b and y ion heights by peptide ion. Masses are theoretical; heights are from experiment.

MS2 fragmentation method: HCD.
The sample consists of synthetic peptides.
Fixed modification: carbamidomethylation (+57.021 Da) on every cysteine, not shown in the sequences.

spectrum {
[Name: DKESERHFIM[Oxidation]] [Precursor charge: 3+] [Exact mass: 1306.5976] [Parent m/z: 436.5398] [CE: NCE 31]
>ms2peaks
166.053=100 = y1
244.129=5 = b2
279.137=18 = y2
360.187=2 = y5++
373.172=5 = b3
373.177=5 = b6++
426.206=2 = y3
441.707=37 = b7++
460.204=1 = b4
468.224=5 = y7++
515.241=91 = b8++
532.745=17 = y8++
571.783=24 = b9++
596.793=4 = y9++
745.348=2 = b6
882.406=6 = b7
1029.475=3 = b8
}

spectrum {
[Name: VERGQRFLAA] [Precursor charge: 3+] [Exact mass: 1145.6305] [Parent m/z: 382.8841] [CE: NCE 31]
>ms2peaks
161.092=16 = y2
229.118=2 = b2
363.704=100 = b6++
385.219=2 = b3
421.245=1 = y4
437.238=78 = b7++
442.241=1 = b4
459.767=12 = y8++
493.780=75 = b8++
524.288=55 = y9++
529.299=30 = b9++
570.299=3 = b5
577.346=1 = y5
726.401=1 = b6
762.426=3 = y7
873.469=2 = b7
986.553=3 = b8
}

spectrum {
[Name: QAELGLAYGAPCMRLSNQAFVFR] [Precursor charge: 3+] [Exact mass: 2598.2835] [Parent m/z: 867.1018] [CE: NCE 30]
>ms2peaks
175.119=21 = y1
200.103=50 = b2
322.187=7 = y2
329.146=62 = b3
442.230=7 = b4
499.251=8 = b5
568.324=5 = y4
612.335=7 = b6
639.361=5 = y5
683.372=7 = b7
813.406=46 = y13++
848.924=19 = y14++
877.435=74 = y15++
958.967=72 = y16++
968.495=6 = y8
994.485=100 = y17++
1051.027=26 = y18++
1079.538=59 = y19++
}

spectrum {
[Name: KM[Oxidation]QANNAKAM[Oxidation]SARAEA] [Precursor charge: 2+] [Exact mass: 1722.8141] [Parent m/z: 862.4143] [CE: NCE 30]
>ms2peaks
276.138=37 = b2
404.196=22 = b3
446.236=25 = y4
475.233=15 = b4
517.273=32 = y5
604.305=45 = y6
660.820=16 = y13++
703.319=19 = b6
717.851=30 = b13++
724.849=100 = y14++
751.340=44 = y7
753.369=43 = b14++
774.356=23 = b7
817.891=57 = b15++
902.451=23 = b8
950.472=77 = y9
1021.510=53 = y10
1135.552=40 = y11
1249.595=51 = y12
1320.632=43 = y13
1448.691=39 = y14
}

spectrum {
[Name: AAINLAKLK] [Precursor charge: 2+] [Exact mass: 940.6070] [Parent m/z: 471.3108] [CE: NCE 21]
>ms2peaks
143.081=20 = b2
147.113=14 = y1
256.166=17 = b3
260.197=8 = y2
343.732=5 = y6++
370.208=13 = b4
388.292=7 = y3
400.274=100 = y7++
435.792=31 = y8++
459.329=34 = y4
483.293=9 = b5
554.330=6 = b6
572.413=24 = y5
682.425=4 = b7
686.456=88 = y6
795.509=19 = b8
799.540=33 = y7
870.577=1 = y8
}

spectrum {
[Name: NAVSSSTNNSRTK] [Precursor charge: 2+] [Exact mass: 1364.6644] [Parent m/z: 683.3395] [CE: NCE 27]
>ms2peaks
147.113=64 = y1
186.087=44 = b2
285.156=57 = b3
360.193=19 = y6++
541.265=17 = y10++
590.799=66 = y11++
907.459=28 = y8
1081.523=100 = y10
1180.592=19 = y11
1219.566=28 = b12
}

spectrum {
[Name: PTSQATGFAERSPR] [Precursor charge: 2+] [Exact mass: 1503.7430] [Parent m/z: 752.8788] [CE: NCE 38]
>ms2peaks
175.119=100 = y1
199.108=30 = b2
272.172=20 = y2
359.204=14 = y3
414.198=14 = b4
515.305=15 = y4
653.829=22 = y12++
704.352=13 = y13++
919.474=10 = y8
1020.522=9 = y9
1091.559=10 = y10
1306.650=10 = y12
}

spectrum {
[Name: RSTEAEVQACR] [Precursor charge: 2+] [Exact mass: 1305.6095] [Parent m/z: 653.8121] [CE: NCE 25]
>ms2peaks
175.119=57 = y1
474.231=77 = b4
486.741=28 = b9++
633.314=100 = y5
674.310=74 = b6
773.379=27 = b7
833.393=69 = y7
901.437=38 = b8
972.474=47 = b9
1132.505=45 = b10
1150.516=37 = y10
}

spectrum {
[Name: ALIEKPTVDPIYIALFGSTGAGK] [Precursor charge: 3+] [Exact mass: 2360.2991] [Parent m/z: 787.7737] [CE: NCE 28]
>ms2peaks
147.113=9 = y1
185.128=20 = b2
204.134=8 = y2
298.213=23 = b3
332.193=8 = y4
419.227=5 = y9++
433.241=7 = y5
520.273=18 = y6
577.294=68 = y7
589.345=39 = b11++
670.877=39 = b12++
724.362=100 = y8
727.419=19 = b13++
762.937=29 = b14++
837.446=49 = y9
908.484=78 = y10
1021.568=22 = y11
1032.554=10 = y20++
1340.746=33 = b12
}

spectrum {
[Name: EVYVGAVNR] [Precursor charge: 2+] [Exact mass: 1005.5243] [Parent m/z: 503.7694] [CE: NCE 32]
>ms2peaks
175.119=7 = y1
229.118=18 = b2
289.162=4 = y2
308.182=1 = y6++
388.230=6 = y3
389.714=1 = y7++
392.182=6 = b3
459.267=8 = y4
491.250=1 = b4
516.289=100 = y5
615.357=37 = y6
778.421=40 = y7
877.489=1 = y8
}

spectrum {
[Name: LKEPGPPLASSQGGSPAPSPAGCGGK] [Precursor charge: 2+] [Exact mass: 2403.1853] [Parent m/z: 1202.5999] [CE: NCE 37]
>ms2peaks
147.113=3 = y1
204.134=5 = y2
242.186=7 = b2
261.156=17 = y3
371.229=15 = b3
421.186=18 = y4
478.208=42 = y5
525.303=2 = b5
549.245=11 = y6
646.298=100 = y7
733.330=15 = y8
830.383=79 = y9
901.420=7 = y10
940.452=19 = y21++
990.562=2 = b10
998.472=32 = y11
1017.489=7 = y23++
1085.504=8 = y12
1142.526=4 = y13
1199.547=13 = y14
1327.606=2 = y15
1406.727=2 = b15
1414.638=5 = y16
1501.670=8 = y17
1572.707=5 = y18
1574.817=3 = b17
}

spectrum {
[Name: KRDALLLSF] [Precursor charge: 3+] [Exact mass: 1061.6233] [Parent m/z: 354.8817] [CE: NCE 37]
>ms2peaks
166.086=100 = y1
236.137=2 = b4++
253.118=17 = y2
285.203=4 = b2
292.679=9 = b5++
349.221=2 = b6++
400.230=6 = b3
471.267=18 = b4
584.352=59 = b5
697.436=40 = b6
810.520=2 = b7
}

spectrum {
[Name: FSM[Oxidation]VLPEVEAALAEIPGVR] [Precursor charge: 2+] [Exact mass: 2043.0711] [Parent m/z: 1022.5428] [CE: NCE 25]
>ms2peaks
382.143=10 = b3
428.262=16 = y4
481.212=27 = b4
594.296=18 = b5
670.388=6 = y6
725.899=5 = y14++
854.509=5 = y8
925.547=5 = y9
996.584=8 = y10
1125.626=11 = y11
1224.695=8 = y12
1450.790=100 = y14
1563.874=10 = y15
}

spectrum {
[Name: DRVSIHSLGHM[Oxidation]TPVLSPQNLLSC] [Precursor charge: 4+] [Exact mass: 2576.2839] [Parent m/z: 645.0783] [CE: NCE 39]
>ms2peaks
179.048=100 = y1
266.081=29 = y2
272.135=1 = b2
354.693=3 = b6++
368.197=2 = b10+++
379.165=1 = y3
398.209=3 = b7++
417.208=1 = b11+++
450.891=4 = b12+++
458.236=1 = b4
483.242=3 = b13+++
516.265=3 = b14+++
551.791=6 = b10++
571.320=6 = b5
582.970=3 = b16+++
615.321=2 = b17+++
625.309=6 = b11++
675.833=11 = b12++
708.379=4 = b6
773.893=14 = b14++
830.435=7 = b15++
873.951=4 = b16++
908.495=4 = b8
965.516=3 = b9
1102.575=3 = b10
1249.611=1 = b11
}